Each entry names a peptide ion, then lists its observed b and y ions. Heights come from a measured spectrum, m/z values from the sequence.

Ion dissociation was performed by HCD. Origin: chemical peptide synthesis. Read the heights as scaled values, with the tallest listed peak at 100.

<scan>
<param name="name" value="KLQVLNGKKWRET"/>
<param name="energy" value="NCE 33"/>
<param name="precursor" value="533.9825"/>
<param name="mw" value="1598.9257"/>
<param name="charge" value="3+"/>
<mzs>120.066 242.186 360.195 370.245 405.209 424.243 452.754 469.313 509.775 566.317 582.397 591.289 615.851 679.881 719.383 736.423 847.478 881.557 904.500 1018.543 1131.627</mzs>
<intensities>59 10 10 10 15 7 7 7 12 27 7 56 51 81 59 100 7 7 15 15 12</intensities>
<assignment>"y1" "b2" "y5²⁺" "b3" "y3" "y6²⁺" "y7²⁺" "b4" "y8²⁺" "y9²⁺" "b5" "y4" "y10²⁺" "y11²⁺" "y5" "y12²⁺" "y6" "b8" "y7" "y8" "y9"</assignment>
</scan>

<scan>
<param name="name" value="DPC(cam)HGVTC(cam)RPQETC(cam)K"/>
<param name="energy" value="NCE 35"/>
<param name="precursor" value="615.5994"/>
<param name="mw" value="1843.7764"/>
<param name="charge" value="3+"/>
<mzs>147.113 213.087 307.143 373.118 381.676 408.191 510.177 537.234 539.742 542.227 567.198 590.266 590.753 639.800 654.782 666.266 668.311 719.304 736.840 762.345 769.827 816.856 918.446 1078.477 1179.525 1278.593 1335.614</mzs>
<intensities>21 11 21 20 2 14 6 7 4 4 3 24 7 11 7 6 100 10 100 20 6 29 2 4 13 3 14</intensities>
<assignment>"y1" "b2" "y2" "b3" "y6²⁺" "y3" "b4" "y4" "y8²⁺" "b9²⁺" "b5" "y9²⁺" "b10²⁺" "y10²⁺" "b11²⁺" "b6" "y11²⁺" "b12²⁺" "y12²⁺" "y6" "b13²⁺" "y13²⁺" "y7" "y8" "y9" "y10" "y11"</assignment>
</scan>

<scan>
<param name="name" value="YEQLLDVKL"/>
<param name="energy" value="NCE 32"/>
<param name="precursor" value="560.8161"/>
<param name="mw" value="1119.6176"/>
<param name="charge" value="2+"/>
<mzs>132.102 260.197 293.113 294.192 359.265 421.172 474.292 534.256 587.376 647.340 700.460 762.367 828.519 861.435 957.562</mzs>
<intensities>13 100 87 4 64 70 46 18 52 5 41 8 58 3 31</intensities>
<assignment>"y1" "y2" "b2" "y5²⁺" "y3" "b3" "y4" "b4" "y5" "b5" "y6" "b6" "y7" "b7" "y8"</assignment>
</scan>

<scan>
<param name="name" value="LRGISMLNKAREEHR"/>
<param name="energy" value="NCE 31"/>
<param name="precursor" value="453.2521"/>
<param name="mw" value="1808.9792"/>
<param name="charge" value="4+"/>
<mzs>175.119 264.169 270.192 312.178 327.214 347.185 384.879 399.204 414.248 428.559 440.298 441.220 457.570 463.252 500.277 520.273 527.330 545.963 566.306 576.815 642.336 658.370 685.852 771.455 885.497</mzs>
<intensities>22 3 2 13 2 3 7 18 1 3 10 2 4 30 1 100 38 3 2 59 11 41 7 4 1</intensities>
<assignment>"y1" "b5²⁺" "b2" "y2" "b3" "y8³⁺" "y9³⁺" "y6²⁺" "b11³⁺" "y10³⁺" "b4" "y3" "y11³⁺" "y7²⁺" "b13³⁺" "y8²⁺" "b5" "b14³⁺" "y14³⁺" "y9²⁺" "y10²⁺" "b6" "y11²⁺" "b7" "b8"</assignment>
</scan>

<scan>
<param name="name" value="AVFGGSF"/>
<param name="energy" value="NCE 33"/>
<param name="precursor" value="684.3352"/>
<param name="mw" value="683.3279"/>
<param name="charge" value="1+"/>
<mzs>166.086 171.113 253.118 310.140 318.181 367.161 375.203 432.224 514.230 519.256</mzs>
<intensities>70 87 79 32 32 40 28 8 100 15</intensities>
<assignment>"y1" "b2" "y2" "y3" "b3" "y4" "b4" "b5" "y5" "b6"</assignment>
</scan>

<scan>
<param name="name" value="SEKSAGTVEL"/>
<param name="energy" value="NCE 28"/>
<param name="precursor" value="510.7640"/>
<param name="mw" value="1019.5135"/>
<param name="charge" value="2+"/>
<mzs>132.102 217.082 261.145 331.161 345.177 360.213 380.695 432.209 503.246 560.267 661.315 760.384 804.446 889.426</mzs>
<intensities>77 21 37 10 6 6 12 6 13 10 83 100 27 62</intensities>
<assignment>"y1" "b2" "y2" "b7²⁺" "b3" "y3" "b8²⁺" "b4" "b5" "b6" "b7" "b8" "y8" "b9"</assignment>
</scan>

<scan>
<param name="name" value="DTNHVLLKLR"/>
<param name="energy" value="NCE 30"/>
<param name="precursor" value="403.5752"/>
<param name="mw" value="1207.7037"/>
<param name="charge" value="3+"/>
<mzs>175.119 217.082 265.195 284.130 288.203 321.737 371.271 416.298 439.800 468.184 496.822 529.382 547.346 567.252 642.466 680.336 741.535</mzs>
<intensities>28 13 11 9 61 5 8 100 53 24 46 72 15 38 67 28 53</intensities>
<assignment>"y1" "b2" "y4²⁺" "b5²⁺" "y2" "y5²⁺" "y6²⁺" "y3" "y7²⁺" "b4" "y8²⁺" "y4" "y9²⁺" "b5" "y5" "b6" "y6"</assignment>
</scan>

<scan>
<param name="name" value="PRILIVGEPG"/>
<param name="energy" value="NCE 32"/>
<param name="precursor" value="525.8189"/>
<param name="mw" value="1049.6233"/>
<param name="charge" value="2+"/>
<mzs>173.092 254.161 480.329 593.413 692.482 749.503 878.546</mzs>
<intensities>100 2 4 11 12 15 77</intensities>
<assignment>"y2" "b2" "b4" "b5" "b6" "b7" "b8"</assignment>
</scan>

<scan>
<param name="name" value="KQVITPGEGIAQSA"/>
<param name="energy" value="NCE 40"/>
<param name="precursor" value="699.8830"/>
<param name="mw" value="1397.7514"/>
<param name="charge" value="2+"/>
<mzs>177.087 257.161 305.146 356.229 427.243 455.753 469.313 570.361 724.435 829.405 853.478 910.499 1023.583 1094.620</mzs>
<intensities>74 28 15 46 13 9 54 87 14 10 9 100 14 6</intensities>
<assignment>"y2" "b2" "y3" "b3" "b8²⁺" "b9²⁺" "b4" "b5" "b7" "y9" "b8" "b9" "b10" "b11"</assignment>
</scan>

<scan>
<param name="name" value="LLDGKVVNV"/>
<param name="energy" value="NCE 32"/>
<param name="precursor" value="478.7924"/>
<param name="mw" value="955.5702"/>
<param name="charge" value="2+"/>
<mzs>118.086 227.175 232.129 331.198 342.202 399.224 430.266 527.319 558.361 615.382 626.387 725.456 730.409 839.499 843.493</mzs>
<intensities>39 37 17 5 7 7 2 8 5 21 16 10 100 6 30</intensities>
<assignment>"y1" "b2" "y2" "y3" "b3" "b4" "y4" "b5" "y5" "y6" "b6" "b7" "y7" "b8" "y8"</assignment>
</scan>

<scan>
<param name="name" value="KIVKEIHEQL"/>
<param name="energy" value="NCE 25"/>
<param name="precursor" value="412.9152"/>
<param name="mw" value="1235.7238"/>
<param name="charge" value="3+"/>
<mzs>132.102 242.186 260.160 299.700 341.255 389.203 424.771 448.745 469.350 489.293 498.280 526.262 553.322 554.822 639.346 768.389 896.484</mzs>
<intensities>37 3 3 3 6 2 16 2 3 35 12 4 100 21 2 2 1</intensities>
<assignment>"y1" "b2" "y2" "b5²⁺" "b3" "y3" "b7²⁺" "y7²⁺" "b4" "b8²⁺" "y8²⁺" "y4" "b9²⁺" "y9²⁺" "y5" "y6" "y7"</assignment>
</scan>

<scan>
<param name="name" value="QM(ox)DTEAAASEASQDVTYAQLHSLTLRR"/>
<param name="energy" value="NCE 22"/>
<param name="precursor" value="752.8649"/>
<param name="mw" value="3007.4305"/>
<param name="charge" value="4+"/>
<mzs>600.995 630.006 653.685 679.389 692.256 725.710 729.912 749.389 763.293 773.068 779.447 796.747 834.330 836.960 839.761 900.989 921.362 944.505 980.024 1044.545 1050.404 1088.061 1121.442</mzs>
<intensities>6 6 12 8 8 20 20 14 20 8 25 10 18 49 6 35 2 100 65 22 2 20 6</intensities>
<assignment>"y15³⁺" "y16³⁺" "y17³⁺" "y11²⁺" "b6" "y19³⁺" "y12²⁺" "y20³⁺" "b7" "y21³⁺" "y13²⁺" "y22³⁺" "b8" "y14²⁺" "y23³⁺" "y15²⁺" "b9" "y16²⁺" "y17²⁺" "y18²⁺" "b10" "y19²⁺" "b11"</assignment>
</scan>

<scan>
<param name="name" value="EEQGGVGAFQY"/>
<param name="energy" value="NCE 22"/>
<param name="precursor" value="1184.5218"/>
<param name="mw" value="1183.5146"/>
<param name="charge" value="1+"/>
<mzs>259.092 310.140 387.151 444.173 457.208 501.194 528.245 585.267 600.262 657.284 684.335 728.321 741.357 798.378 875.389 926.437 1003.448 1055.479</mzs>
<intensities>2 15 6 1 17 8 5 51 68 22 29 99 33 59 100 44 85 2</intensities>
<assignment>"b2" "y2" "b3" "b4" "y3" "b5" "y4" "y5" "b6" "b7" "y6" "b8" "y7" "y8" "b9" "y9" "b10" "y10"</assignment>
</scan>

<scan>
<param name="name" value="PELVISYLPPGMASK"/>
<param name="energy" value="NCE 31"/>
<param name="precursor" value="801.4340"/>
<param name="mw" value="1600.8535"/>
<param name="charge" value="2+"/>
<mzs>147.113 227.103 234.145 305.182 340.187 436.222 439.255 493.244 552.339 590.297 639.371 687.349 800.433 802.435 963.497 1050.529 1163.613 1262.681 1375.765</mzs>
<intensities>2 36 2 2 47 1 25 2 5 10 2 100 12 2 5 21 15 4 2</intensities>
<assignment>"y1" "b2" "y2" "y3" "b3" "y4" "b4" "y5" "b5" "y6" "b6" "y7" "y8" "b7" "y9" "y10" "y11" "y12" "y13"</assignment>
</scan>